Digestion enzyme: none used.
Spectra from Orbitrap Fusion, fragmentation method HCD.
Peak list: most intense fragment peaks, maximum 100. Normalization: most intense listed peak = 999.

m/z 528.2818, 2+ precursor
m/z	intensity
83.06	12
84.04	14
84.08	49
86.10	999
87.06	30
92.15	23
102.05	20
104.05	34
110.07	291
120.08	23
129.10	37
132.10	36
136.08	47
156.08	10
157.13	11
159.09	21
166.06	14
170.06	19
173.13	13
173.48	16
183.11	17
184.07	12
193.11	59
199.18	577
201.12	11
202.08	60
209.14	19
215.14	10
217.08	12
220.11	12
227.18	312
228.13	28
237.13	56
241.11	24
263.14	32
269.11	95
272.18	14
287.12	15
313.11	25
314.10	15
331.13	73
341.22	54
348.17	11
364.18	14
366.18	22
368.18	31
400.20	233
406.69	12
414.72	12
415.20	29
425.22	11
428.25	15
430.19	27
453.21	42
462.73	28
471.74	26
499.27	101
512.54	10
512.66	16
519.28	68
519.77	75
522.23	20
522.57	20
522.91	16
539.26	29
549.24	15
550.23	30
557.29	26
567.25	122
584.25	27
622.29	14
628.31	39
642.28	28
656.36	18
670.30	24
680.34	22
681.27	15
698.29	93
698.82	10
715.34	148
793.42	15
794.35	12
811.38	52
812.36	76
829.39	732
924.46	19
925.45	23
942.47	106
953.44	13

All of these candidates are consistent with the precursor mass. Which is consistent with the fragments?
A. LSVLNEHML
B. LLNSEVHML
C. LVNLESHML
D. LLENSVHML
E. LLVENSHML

Which one? B, LLNSEVHML. For the b and y ions, the match counts are 10 for A, 18 for B, 9 for C, 14 for D and 12 for E.

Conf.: 0.99
Annotation: 132.10 y(1) +L, 263.14 y(2) +M, 400.20 y(3) +H, 499.27 y(4) +V, 628.31 y(5) +E, 715.34 y(6) +S, 829.39 y(7) +N, 415.20 y(7)^2+, 942.47 y(8) +L, 471.74 y(8)^2+, 227.18 b(2) +LL, 341.22 b(3) +N, 428.25 b(4) +S, 557.29 b(5) +E, 656.36 b(6) +V, 793.42 b(7) +H, 924.46 b(8) +M, 462.73 b(8)^2+, 811.38 y(7)-H2O, 812.36 y(7)-NH3, 406.69 y(7)-NH3^2+, 925.45 y(8)-NH3, 199.18 a(2), 519.28 p-H2O^2+, 519.77 p-NH3^2+, 184.07 NS-H2O internal, 202.08 NS internal, 209.14 VH-CO internal, 217.08 SE internal, 228.13 LN internal, 237.13 VH internal, 241.11 HM-CO internal, 269.11 HM internal, 313.11 NSE-H2O internal, 331.13 NSE internal, 348.17 EVH-H2O internal, 366.18 EVH internal, 368.18 VHM internal, 430.19 NSEV internal, 453.21 SEVH internal, 84.04 immonium E-H2O, 86.10 immonium L/I, 87.06 immonium N, 102.05 immonium E, 104.05 immonium M, 110.07 immonium H